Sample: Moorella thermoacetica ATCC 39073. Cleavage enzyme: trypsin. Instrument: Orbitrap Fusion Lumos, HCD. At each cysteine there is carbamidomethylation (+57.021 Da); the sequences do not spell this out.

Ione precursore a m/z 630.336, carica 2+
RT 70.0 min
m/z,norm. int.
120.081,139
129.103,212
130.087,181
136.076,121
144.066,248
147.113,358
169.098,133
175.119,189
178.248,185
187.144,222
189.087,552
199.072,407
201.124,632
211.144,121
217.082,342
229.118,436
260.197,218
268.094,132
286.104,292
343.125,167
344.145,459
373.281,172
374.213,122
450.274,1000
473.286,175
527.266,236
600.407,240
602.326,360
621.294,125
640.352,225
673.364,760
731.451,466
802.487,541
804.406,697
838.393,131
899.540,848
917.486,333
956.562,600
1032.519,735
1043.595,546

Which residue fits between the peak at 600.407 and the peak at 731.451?
Here the gap is 131.044, a match for methionine (M) with its residue mass of 131.040.

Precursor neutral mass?
Using (m/z − 1.00728) × 2, the mass is 1258.657 Da.

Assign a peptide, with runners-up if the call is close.
- DTSGPAMNILIK (very high)

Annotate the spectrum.
y1-H2O at 129.103 | y1-NH3 at 130.087 | y1 at 147.113 | int. PA at 169.098 | a2 at 189.087 | b2-H2O at 199.072 | b2 at 217.082 | y2 at 260.197 | b3-H2O at 286.104 | b4-H2O at 343.125 | y3 at 373.281 | y8++ at 450.274 | int. PAMNI at 527.266 | y5 at 600.407 | int. PAMNIL at 640.352 | y6 at 731.451 | y7 at 802.487 | y8 at 899.540 | y9 at 956.562 | y10 at 1043.595
Likely interfering peptide: VEDLMAEVAAGR/2 at m/z 630.82, with y1 at 175.119 | b2 at 229.118 | b3 at 344.145 | y4 at 374.213 | y5 at 473.286 | y6 at 602.326 | y7 at 673.364 | y8 at 804.406 | y9 at 917.486 | y10 at 1032.519